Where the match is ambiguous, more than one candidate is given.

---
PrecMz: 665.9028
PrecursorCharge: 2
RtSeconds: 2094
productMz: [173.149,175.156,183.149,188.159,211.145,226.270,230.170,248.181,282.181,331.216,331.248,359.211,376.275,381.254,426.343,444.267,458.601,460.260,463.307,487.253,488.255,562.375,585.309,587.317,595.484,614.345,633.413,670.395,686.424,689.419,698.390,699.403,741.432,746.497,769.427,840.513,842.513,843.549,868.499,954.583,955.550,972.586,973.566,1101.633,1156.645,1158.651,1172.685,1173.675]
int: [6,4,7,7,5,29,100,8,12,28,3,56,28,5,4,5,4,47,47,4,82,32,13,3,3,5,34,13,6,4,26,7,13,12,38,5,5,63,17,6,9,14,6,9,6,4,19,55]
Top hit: (tmt)-EEPLAVSK(tmt), very high, 99%
Molecular formula: C54[13C]8H105N11[15N]2O18
Theoretical neutral mass: 1329.7910 Da
Explained intensity: 75%
Bonds covered: 7 of 7
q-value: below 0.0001
Source protein: Proliferation marker protein Ki-67 (MKI67, P46013)
Location: 2493-2500
Labelled peaks:
internal-PL-CO	183.149
internal-PL	211.145
cleaved tag	230.170
internal-PLA	282.181
a1	331.216
b1	359.211
y1	376.275
a2	460.260
y2	463.307
b2	488.255
y3	562.375
b3	585.309
y4	633.413
a4	670.395
b4	698.390
a5	741.432
y5	746.497
b5	769.427
y6	843.549
b6	868.499
y7-H2O	954.583
y7	972.586

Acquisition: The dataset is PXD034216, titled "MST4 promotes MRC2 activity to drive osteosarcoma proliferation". The biological material was derived from Homo sapiens. The protease used was trypsin. The measurements used Orbitrap Fusion as the mass spectrometer and HCD for fragmentation.